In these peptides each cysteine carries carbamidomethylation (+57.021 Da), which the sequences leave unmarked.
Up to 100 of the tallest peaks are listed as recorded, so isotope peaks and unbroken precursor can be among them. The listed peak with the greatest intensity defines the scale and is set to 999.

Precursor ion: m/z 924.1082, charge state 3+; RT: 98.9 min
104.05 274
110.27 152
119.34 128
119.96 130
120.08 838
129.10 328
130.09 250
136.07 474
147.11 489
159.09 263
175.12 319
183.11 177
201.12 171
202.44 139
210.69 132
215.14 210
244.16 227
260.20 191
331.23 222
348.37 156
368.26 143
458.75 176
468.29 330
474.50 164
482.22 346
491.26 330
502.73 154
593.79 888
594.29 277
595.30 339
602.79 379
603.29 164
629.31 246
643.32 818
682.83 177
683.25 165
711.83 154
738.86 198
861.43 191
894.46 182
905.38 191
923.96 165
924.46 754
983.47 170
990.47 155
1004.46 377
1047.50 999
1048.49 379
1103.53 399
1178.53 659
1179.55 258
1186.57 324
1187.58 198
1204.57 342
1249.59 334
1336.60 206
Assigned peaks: y9+ at 1047.50; b12-H2O++ at 593.79; imm F at 120.08; b13-H2O++ at 643.32; y10+ at 1178.53; y1+ at 147.11; b11+ at 1103.53; b12++ at 602.79; b10+ at 1004.46; b12+ at 1204.57; y11+ at 1249.59; y4+ at 491.26; y1-H2O+ at 129.10; b12-H2O+ at 1186.57; b12-H2O++ 13C at 594.29; imm M at 104.05; y1-NH3+ at 130.09; y3+ at 331.23; y12+ at 1336.60; b12-H2O+ 13C at 1187.58; y2+ at 260.20; b9+ at 905.38; y7+ at 861.43; int(VT-H2O) at 183.11; int(VT) at 201.12; b12++ 13C at 603.29; y8+ at 990.47; b10++ at 502.73
Sequences that fit:
  DGFGDGKDLVVTVMSAMGEEQICALK: high, 90%
Chemical formula: C117H192N30O41S3 | Monoisotopic mass: 2769.3023 Da | Explained intensity: 61% | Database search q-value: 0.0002 | Observed mass: 2769.303 Da | Residues the ladder does not order: D1-L9, V13-M14, E20-I22

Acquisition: This sample is of Marchantia polymorpha origin. Sample details: run type: fraction series; material: thallus with rhizoids; pooled conditions: Tak-1, Tak-2, Mpfer-1, Mpmri-1; extract: strong cation exchange fractionation; fraction: SCX fraction 8. Digestion was done with trypsin. Setup: Q Exactive Plus, HCD.